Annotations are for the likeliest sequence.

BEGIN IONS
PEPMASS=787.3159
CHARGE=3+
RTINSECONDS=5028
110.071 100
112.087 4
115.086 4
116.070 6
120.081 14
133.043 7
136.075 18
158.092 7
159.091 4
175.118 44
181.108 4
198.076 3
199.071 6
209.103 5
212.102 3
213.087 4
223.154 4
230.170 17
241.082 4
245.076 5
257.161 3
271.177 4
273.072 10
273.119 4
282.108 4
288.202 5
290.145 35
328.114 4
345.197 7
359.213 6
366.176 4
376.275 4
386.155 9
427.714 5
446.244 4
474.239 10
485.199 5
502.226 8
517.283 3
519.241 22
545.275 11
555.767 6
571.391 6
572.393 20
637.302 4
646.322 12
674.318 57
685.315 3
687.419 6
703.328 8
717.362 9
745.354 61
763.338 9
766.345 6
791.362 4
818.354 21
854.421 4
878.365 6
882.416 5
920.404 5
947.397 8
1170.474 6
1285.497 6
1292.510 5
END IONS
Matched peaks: 110.07: imm(H), 112.09: imm(R-NH3), 120.08: imm(F), 136.08: imm(Y), 158.09: y1-NH3, 175.12: y1, 181.11: int. AH-CO, 209.10: int. AH, 213.09: int. PD, 230.17: cleaved tag, 245.08: int. ED, 273.12: y2-NH3, 290.15: y2, 328.11: int. PDD, 345.20: b1, 366.18: int. HID, 446.24: a2, 474.24: b2, 485.20: y4-NH3, 502.23: y4, 517.28: a3, 545.28: b3, 555.77: b8²⁺, 646.32: a4, 674.32: b4, 717.36: a5, 745.35: b5, 763.34: y6, 854.42: a6, 878.37: y7, 882.42: b6
Possible sequences: {"[TMT6plex]-DEAEAHIDY[Phospho]EDNFPDDR": "highly likely"}
Modifications: a TMT 6/10/11-plex tag on the N-terminus and phosphorylation on Y9
Formula: C94[13C]4H140N24[15N]O41P
Precursor mass error: -9.4 ppm
Share of listed intensity explained: 69%
Precursor neutral mass: 2358.926 Da

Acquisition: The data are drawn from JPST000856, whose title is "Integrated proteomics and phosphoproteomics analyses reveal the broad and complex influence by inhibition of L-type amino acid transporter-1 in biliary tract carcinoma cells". The sample comes from Homo sapiens. The sample: strain: KKU-100; material: biliary tract cancer cells; extract: whole proteome. Protein digestion was performed with trypsin. Data acquired on Q Exactive.